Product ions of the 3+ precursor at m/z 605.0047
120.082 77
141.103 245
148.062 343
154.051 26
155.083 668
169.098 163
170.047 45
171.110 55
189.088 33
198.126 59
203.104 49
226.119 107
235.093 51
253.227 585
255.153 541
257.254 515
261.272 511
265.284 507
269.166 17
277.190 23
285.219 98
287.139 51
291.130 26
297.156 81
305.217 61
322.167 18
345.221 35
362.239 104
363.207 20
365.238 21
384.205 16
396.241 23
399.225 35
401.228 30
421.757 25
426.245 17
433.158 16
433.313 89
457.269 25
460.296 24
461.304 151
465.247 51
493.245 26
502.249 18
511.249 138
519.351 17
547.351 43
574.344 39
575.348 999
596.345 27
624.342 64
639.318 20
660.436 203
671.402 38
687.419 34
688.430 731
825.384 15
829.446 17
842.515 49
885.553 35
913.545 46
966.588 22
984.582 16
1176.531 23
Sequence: [TMTpro]-GVNLPGAAVDLPAVSE
Conf.: confident, 99%
Not ruled out: -
PTMs: a TMTpro tag on the N-terminus; Molecular formula: C74[13C]7H134N18[15N]2O26; Calculated monoisotopic mass: 1811.9954 Da; Precursor mass error: -1.7 ppm; Explained intensity: 41%; Neutral mass: 1811.992 Da; Residues the ladder does not order: P5-G6, V9-L11, P12-V14
Annotation:
y1 +E	148.062
y2 +S	235.093
y5 +PAV	502.249
y8 +VDL	829.446
b1 +[TMTpro]-G	362.239
b2 +V	461.304
b3 +N	575.348
b4 +L	688.430
b6 +PG	842.515
b7 +A	913.545
b8 +A	984.582
b4-NH3	671.402
b8-H2O	966.588
a2	433.313
a3	547.351
a4	660.436
a7	885.553
internal PGA	226.119
internal PGAA	297.156
internal AVDL	399.225
internal PGAAVD	511.249
cleaved tag	305.217

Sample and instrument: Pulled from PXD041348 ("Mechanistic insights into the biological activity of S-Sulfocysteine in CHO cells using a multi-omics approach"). Organism(s): Cricetulus griseus. Conditions of this sample: run type: fraction series; strain: CHO-K1 GS; material: cells; extract: tryptic peptides, high pH reversed-phase fraction; fraction: fraction 2. Cleavage enzyme: trypsin. The mass spectrometer was timsTOF Pro.